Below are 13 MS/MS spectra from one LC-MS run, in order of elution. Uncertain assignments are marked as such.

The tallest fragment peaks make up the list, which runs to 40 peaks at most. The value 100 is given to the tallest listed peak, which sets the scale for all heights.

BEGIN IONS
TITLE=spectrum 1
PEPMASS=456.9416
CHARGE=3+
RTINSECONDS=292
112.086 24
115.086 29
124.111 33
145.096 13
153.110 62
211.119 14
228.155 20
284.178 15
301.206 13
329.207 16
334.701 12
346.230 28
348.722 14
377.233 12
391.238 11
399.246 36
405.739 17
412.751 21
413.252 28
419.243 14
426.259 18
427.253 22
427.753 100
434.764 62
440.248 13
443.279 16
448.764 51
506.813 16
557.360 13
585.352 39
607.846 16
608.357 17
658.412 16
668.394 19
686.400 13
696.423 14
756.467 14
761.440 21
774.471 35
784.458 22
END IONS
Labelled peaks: nothing assigned
Hits: no peptide assigned

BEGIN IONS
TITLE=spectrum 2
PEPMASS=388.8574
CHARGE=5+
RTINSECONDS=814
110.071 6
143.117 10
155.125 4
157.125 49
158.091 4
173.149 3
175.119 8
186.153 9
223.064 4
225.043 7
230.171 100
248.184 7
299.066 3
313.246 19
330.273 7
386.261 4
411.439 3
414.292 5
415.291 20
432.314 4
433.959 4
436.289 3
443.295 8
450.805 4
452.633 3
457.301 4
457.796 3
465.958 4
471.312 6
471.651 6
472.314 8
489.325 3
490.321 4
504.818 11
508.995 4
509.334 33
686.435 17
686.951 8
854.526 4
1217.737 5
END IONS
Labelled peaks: nothing assigned
Hits: unidentified

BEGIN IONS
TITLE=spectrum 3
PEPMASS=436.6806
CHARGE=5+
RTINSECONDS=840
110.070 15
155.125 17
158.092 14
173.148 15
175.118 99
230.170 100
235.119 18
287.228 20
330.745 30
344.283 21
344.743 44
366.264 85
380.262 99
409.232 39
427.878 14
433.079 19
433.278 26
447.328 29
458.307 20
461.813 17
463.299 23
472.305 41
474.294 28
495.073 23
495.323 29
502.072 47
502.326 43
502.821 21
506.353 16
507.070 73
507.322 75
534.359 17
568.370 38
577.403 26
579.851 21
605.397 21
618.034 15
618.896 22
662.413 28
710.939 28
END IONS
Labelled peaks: nothing assigned
Hits: unidentified

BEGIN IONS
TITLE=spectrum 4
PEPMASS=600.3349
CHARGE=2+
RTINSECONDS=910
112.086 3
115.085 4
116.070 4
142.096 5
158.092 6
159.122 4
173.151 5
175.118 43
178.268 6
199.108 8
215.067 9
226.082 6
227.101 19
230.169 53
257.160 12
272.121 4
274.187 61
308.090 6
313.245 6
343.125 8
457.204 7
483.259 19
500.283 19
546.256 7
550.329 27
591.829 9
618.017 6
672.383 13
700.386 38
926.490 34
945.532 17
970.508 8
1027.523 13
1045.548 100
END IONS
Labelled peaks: nothing assigned
Hits: no reliable match

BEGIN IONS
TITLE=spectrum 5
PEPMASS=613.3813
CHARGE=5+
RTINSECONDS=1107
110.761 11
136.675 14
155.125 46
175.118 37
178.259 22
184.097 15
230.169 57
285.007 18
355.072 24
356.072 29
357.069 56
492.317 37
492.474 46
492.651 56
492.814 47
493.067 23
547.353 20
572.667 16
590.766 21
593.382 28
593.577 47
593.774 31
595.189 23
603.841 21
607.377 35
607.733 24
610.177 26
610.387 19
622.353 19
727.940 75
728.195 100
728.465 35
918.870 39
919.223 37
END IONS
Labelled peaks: nothing assigned
Hits: unassigned

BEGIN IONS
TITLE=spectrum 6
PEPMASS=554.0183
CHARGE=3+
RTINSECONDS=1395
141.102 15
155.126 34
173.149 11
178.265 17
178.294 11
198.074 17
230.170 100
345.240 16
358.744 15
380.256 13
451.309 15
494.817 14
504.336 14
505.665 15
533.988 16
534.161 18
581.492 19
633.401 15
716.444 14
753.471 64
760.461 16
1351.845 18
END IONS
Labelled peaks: {"y(2) +K[+229.1629]Q": 504.336, "y(4) +QQ": 760.461, "b(2) 2+ +[+229.1629]-K[+229.1629]E": 358.744, "whole tag": 230.170}
Hits: {"[+229.1629]-K[+229.1629]EALQQK[+229.1629]Q": 0.65}

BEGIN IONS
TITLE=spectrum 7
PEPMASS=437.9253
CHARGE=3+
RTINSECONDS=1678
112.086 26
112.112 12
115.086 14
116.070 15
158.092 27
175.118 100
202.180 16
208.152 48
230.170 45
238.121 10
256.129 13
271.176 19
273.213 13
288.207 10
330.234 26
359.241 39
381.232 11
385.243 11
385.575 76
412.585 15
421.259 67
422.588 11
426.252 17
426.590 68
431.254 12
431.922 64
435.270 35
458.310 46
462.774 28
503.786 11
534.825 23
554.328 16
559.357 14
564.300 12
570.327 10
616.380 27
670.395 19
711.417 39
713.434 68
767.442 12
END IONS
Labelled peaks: {"y(1) +R": 175.118, "y(2) +L": 288.207, "y(5) +RPE": 670.395, "y(6) +P": 767.442, "y(1)-NH3": 158.092, "y(2)-NH3": 271.176, "b(7)-H2O 2+": 503.786, "prec-H2O 3+": 431.922, "Imm-R-NH3": 112.086, "whole tag": 230.170}
Hits: {"[+229.1629]-DLSPRPELR": 0.50, "[+229.1629]-GLASSPPGGALR": 0.05}
The fragments do not clearly separate these candidates.

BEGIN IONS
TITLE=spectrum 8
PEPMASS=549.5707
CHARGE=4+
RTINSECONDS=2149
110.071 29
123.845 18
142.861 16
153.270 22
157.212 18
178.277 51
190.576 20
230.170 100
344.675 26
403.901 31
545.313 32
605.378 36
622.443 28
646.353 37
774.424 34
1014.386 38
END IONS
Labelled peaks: {"y(4)": 545.313, "y(5) +T": 646.353, "y(6) +Q": 774.424, "b(7) 3+": 403.901, "Imm-H": 110.071, "whole tag": 230.170}
Hits: {"[+229.1629]-LEGHK[+229.1629]EGIVQTEQIR": 0.80}

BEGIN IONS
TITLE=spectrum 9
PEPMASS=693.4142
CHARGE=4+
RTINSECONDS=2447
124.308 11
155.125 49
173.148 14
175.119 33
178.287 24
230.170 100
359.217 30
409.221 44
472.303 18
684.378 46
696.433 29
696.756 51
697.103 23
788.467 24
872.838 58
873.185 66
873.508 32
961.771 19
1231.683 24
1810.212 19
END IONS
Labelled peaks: {"y(1) +R": 175.119, "y(3) +AY": 409.221, "y(11) 3+": 696.433, "b(1) +[+229.1629]-E": 359.217, "b(2) +L": 472.303, "b(4) +PD": 684.378, "whole tag": 230.170}
Hits: {"[+229.1629]-ELPDSK[+229.1629]K[+229.1629]K[+229.1629]IYQDAYR": 0.85}

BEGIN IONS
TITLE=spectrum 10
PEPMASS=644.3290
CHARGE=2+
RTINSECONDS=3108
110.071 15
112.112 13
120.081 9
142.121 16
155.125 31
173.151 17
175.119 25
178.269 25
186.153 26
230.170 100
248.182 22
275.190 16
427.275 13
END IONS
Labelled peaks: nothing assigned
Hits: unidentified

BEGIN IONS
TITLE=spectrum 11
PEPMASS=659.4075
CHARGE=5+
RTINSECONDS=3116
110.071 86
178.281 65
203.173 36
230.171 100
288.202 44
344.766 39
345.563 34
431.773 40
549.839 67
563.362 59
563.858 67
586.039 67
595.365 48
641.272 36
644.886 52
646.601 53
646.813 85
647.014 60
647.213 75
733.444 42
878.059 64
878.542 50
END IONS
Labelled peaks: {"y(2) +IR": 288.202, "y(12) 2+": 878.059, "b(3) 2+ +[+229.1629]-K[+229.1629]QM[+15.9949]": 431.773, "b(6) 2+ +VID": 595.365, "b(7) 2+ +V": 644.886, "Imm-H": 110.071, "whole tag": 230.171}
Hits: {"[+229.1629]-K[+229.1629]QM[+15.9949]VIDVLHPGK[+229.1629]ATVPK[+229.1629]TEIR": 0.90}

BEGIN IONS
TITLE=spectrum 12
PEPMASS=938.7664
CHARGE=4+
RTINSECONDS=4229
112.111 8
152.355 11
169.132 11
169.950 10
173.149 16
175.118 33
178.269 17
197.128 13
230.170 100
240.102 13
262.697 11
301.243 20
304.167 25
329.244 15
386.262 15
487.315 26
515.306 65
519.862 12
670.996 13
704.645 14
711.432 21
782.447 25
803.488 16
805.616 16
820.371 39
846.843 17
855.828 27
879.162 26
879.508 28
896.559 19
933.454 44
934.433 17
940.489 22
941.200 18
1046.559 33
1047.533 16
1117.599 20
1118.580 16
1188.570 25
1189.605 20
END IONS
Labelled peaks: {"y(1) +R": 175.118, "y(2) +E": 304.167, "y(6)": 820.371, "y(7) +L": 933.454, "b(1) +[+229.1629]-V": 329.244, "b(2) +G": 386.262, "b(3) +E": 515.306, "b(5) +PV": 711.432, "b(6) +A": 782.447, "b(20) 3+": 879.162, "a(1)": 301.243, "a(3)": 487.315, "whole tag": 230.170}
Hits: {"[+229.1629]-VGEPVALSEEERLK[+229.1629]LAQQQAALLMQQEER": 0.90}

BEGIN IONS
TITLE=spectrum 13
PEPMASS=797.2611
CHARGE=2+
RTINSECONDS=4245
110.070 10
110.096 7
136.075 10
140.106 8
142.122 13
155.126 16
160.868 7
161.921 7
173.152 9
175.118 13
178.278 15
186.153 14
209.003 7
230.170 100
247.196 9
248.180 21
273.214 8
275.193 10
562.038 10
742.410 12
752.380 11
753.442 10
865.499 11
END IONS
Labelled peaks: nothing assigned
Hits: not identified

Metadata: Species listed for the study: Homo sapiens and Rattus norvegicus. The peptides come from proteins digested with Arg-C. Recorded with HCD fragmentation (instrument: Orbitrap Fusion Lumos).